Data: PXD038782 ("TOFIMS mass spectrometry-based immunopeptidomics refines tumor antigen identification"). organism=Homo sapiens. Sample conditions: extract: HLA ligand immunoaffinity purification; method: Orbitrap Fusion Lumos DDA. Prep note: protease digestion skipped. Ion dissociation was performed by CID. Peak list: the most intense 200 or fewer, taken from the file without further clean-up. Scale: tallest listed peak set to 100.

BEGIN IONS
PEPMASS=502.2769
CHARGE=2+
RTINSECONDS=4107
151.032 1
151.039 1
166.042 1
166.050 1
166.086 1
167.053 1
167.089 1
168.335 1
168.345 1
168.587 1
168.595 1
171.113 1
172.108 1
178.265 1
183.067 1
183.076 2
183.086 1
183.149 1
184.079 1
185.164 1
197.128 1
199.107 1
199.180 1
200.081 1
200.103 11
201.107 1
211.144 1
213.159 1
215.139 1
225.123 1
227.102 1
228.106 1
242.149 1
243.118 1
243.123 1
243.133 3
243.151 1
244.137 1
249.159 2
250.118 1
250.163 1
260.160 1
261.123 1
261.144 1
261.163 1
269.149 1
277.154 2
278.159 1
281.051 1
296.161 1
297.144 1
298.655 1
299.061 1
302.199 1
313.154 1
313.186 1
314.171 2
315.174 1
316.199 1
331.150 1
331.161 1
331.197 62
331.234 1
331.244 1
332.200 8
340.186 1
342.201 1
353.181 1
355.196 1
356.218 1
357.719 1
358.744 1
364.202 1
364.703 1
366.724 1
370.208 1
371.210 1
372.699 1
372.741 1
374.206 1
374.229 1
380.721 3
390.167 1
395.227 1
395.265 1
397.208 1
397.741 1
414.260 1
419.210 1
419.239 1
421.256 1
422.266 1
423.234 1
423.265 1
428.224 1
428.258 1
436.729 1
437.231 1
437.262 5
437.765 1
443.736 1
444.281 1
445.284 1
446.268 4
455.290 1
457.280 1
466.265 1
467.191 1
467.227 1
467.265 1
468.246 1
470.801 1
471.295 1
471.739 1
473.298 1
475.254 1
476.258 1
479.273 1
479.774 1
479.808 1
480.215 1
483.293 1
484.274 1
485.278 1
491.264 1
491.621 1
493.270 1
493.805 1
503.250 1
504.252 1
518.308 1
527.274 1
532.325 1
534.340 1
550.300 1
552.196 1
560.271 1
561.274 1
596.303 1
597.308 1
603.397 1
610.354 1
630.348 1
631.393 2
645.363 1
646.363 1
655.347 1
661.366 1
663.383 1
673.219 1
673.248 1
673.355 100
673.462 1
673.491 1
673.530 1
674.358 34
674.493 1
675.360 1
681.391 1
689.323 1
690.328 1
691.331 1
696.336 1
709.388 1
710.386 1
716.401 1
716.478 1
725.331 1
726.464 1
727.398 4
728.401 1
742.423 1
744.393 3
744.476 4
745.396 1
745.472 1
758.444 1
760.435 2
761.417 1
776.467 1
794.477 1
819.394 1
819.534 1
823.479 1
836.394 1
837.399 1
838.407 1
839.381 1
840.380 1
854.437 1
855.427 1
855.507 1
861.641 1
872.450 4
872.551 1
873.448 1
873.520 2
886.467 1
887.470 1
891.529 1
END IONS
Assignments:
260.160,y2
331.197,y3
444.281,y4
630.348,y6
727.398,y7
277.154,b2
374.206,b3
560.271,b5
673.355,b6
744.393,b7
872.450,b8
242.149,y2-H2O
243.133,y2-NH3
313.186,y3-H2O
314.171,y3-NH3
484.274,y5-NH3
709.388,y7-H2O
655.347,b6-H2O
854.437,b8-H2O
855.427,b8-NH3
249.159,a2
645.363,a6
716.401,a7
493.270,prec-H2O^2
171.113,int(GL)
172.108,int(AQ-CO)
199.107,int(PE-CO)
200.103,int(AQ)
227.102,int(PE)
261.123,int(YP)
370.208,int(GLAQ)
390.167,int(YPE)
397.208,int(PEGL)
468.246,int(PEGLA)
596.303,int(PEGLAQ)
201.107,int(AQ) M+1
228.106,int(PE) M+1
244.137,y2-NH3 M+1
250.163,a2 M+1
261.163,y2 M+1
278.159,b2 M+1
315.174,y3-NH3 M+1
332.200,y3 M+1
371.210,int(GLAQ) M+1
445.284,y4 M+1
485.278,y5-NH3 M+1
561.274,b5 M+1
597.308,int(PEGLAQ) M+1
646.363,a6 M+1
710.386,y7-H2O M+1
728.401,y7 M+1
745.396,b7 M+1
873.448,b8 M+1
Suggested sequence: LYPEGLAQL
Conf.: near certain
Molecular formula: C47H74N10O14
Theoretical neutral mass: 1002.5386 Da
Share of listed intensity explained: 72%
Backbone bonds with an ion: 6 of 8
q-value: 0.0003
Source protein: V-type proton ATPase subunit d 1 (ATP6V0D1, P61421)
Organism: Homo sapiens
Order taken from the database: L1-Y2, E4-G5
Another precursor seems to contribute: LPLAHVLEL, 2+, precursor 502.81. Ions: b2 211.144, y2 261.144, y3 374.229, b4 395.265, y4 473.298, b5 532.325, y5 610.354, b6 631.393, y6 681.391, b7 744.476, y7 794.477, b8 873.520, y8 891.529